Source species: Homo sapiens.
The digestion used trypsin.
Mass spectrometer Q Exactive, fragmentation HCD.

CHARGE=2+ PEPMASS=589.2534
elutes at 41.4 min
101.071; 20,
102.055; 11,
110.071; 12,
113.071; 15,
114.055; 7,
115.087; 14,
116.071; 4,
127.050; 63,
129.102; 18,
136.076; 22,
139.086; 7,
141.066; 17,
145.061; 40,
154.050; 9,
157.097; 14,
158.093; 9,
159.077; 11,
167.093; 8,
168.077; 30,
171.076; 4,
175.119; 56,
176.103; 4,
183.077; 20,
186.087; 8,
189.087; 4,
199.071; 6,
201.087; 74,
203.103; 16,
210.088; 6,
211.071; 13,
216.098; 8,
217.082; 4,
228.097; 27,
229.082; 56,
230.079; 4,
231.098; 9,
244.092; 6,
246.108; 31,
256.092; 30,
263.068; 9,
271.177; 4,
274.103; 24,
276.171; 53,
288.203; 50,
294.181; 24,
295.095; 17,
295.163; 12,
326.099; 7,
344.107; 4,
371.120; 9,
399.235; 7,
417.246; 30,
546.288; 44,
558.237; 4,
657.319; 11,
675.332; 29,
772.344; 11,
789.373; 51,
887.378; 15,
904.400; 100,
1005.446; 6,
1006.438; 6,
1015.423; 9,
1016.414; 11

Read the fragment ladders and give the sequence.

Charge 2+ and m/z 589.2534 put the neutral mass of the precursor at 1176.492 Da.

From the C-terminus, the y series, with water plus one proton (19.018) as its origin:
y1 175.119: +156.101 = R
y2 288.203: +113.084 = L/I
y3 417.246: +129.043 = E
y4 546.288: +129.042 = E
y5 675.332: +129.044 = E
y6 789.373: +114.041 = N
y7 904.400: +115.027 = D
y8 1005.446: +101.046 = T
Last y ion to MH+: 172.05 = D with the terminal +57.02

Spectrum assigned to [Carbamidomethyl]-DTDNEEEIR (calc. 1176.489 Da). Note that the steps do not separate L from I.

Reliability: probable
Marked peaks:
175.119: y(1)+ +R
288.203: y(2)+ +I
417.246: y(3)+ +E
546.288: y(4)+ +E
675.332: y(5)+ +E
789.373: y(6)+ +N
904.400: y(7)+ +D
1005.446: y(8)+ +T
274.103: b(2)+ +[Carbamidomethyl]-DT
158.093: y(1)-NH3+
271.177: y(2)-NH3+
399.235: y(3)-H2O+
657.319: y(5)-H2O+
772.344: y(6)-NH3+
887.378: y(7)-NH3+
256.092: b(2)-H2O+
371.120: b(3)-H2O+
145.061: a(1)+
246.108: a(2)+
189.087: internal TD-CO
199.071: internal TD-H2O
216.098: internal NE-CO
217.082: internal TD
230.079: internal DN
244.092: internal NE
102.055: immonium E